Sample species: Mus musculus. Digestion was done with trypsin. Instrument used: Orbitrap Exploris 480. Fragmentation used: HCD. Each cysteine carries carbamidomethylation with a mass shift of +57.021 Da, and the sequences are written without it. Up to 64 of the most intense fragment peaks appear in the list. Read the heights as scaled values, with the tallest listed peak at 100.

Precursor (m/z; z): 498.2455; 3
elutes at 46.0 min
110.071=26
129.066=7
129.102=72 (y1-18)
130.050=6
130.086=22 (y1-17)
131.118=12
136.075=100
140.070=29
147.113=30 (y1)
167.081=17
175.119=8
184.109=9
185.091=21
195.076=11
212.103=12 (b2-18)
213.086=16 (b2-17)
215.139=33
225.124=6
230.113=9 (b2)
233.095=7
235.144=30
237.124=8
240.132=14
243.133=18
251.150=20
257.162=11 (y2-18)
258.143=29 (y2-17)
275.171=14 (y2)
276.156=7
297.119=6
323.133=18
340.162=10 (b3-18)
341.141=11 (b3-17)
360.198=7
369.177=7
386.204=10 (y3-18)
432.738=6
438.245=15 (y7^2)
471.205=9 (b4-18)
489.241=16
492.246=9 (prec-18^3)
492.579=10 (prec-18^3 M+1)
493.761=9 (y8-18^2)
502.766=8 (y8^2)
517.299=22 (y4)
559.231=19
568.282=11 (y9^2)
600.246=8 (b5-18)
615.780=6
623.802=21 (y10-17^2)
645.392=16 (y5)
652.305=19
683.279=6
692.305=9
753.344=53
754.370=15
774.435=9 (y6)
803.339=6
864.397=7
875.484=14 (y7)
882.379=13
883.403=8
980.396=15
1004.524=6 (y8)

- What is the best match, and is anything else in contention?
  QTQMETEKLEQK (very likely)

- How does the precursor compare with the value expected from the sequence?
  Theory gives m/z 498.2486; the error is then -6.2 ppm.